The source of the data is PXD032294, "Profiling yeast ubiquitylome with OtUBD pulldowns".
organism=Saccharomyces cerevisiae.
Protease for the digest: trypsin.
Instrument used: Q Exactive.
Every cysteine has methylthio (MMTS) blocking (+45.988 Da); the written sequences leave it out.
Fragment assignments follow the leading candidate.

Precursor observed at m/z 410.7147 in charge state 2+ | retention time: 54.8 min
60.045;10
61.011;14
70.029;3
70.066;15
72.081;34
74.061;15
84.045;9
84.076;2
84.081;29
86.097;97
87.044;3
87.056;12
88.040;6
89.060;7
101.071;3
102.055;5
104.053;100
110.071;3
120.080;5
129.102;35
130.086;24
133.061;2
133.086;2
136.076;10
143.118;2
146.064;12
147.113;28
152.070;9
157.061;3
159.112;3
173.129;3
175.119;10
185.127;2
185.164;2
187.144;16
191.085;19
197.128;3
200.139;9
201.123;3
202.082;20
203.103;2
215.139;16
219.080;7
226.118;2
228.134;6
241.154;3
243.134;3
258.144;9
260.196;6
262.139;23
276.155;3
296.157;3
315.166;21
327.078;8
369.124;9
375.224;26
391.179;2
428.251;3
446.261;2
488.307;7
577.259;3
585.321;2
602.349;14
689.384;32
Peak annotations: y1 = 147.113 | y2 = 262.139 | y3 = 375.224 | y4 = 488.307 | y5 = 602.349 | y6 = 689.384 | b2 = 219.080 | y1-H2O = 129.102 | y1-NH3 = 130.086 | y5-NH3 = 585.321 | a2 = 191.085 | internal NI-CO = 200.139 | internal SN = 202.082 | internal NI = 228.134 | internal SNI = 315.166 | internal SNIL = 428.251 | immonium S = 60.045 | immonium K-NH3 = 84.081 | immonium L/I = 86.097 | immonium N = 87.056 | immonium D = 88.040 | immonium M = 104.053
Rank 1: MSNILDK
Posterior probability: 0.99
Formula: C34H61N9O12S
Precursor mass error: -1.5 ppm
Matched intensity: 66%
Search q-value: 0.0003
Organism: Saccharomyces cerevisiae
Residues whose order the peaks leave open: none